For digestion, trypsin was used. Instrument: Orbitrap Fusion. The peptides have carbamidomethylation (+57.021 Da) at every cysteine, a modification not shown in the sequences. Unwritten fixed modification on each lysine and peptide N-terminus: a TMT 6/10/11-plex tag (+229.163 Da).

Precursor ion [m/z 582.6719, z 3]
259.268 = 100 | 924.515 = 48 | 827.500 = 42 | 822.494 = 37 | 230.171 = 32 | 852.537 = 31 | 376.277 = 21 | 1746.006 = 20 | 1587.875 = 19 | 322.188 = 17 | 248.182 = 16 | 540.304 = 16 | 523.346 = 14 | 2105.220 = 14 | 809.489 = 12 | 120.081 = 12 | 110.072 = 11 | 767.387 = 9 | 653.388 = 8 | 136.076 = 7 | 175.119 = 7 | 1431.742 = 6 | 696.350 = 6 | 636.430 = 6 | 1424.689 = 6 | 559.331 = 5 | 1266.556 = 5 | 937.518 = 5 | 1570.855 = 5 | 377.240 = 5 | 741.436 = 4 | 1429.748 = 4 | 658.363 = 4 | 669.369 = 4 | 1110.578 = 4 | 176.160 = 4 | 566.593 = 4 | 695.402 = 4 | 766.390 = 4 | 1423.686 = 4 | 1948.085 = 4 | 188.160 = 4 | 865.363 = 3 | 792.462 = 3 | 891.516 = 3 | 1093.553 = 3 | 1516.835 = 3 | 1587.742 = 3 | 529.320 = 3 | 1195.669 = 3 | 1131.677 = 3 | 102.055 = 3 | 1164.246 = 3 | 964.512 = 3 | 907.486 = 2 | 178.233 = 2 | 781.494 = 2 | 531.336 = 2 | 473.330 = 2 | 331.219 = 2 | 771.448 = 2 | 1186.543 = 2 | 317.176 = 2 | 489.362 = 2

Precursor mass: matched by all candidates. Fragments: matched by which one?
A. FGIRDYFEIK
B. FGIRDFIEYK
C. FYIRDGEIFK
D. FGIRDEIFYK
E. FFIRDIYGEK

FYIRDGEIFK (C).

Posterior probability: 99%
Assigned peaks:
376.277  y1+
523.346  y2+
636.430  y3+
822.494  y5+
937.518  y6+
377.240  b1+
540.304  b2+
653.388  b3+
809.489  b4+
924.515  b5+
1110.578  b7+
792.462  b4-NH3+
907.486  b5-NH3+
964.512  b6-NH3+
1093.553  b7-NH3+
781.494  a4+
1746.006  prec+
102.055  imm E
120.081  imm F
136.076  imm Y
230.171  tag ion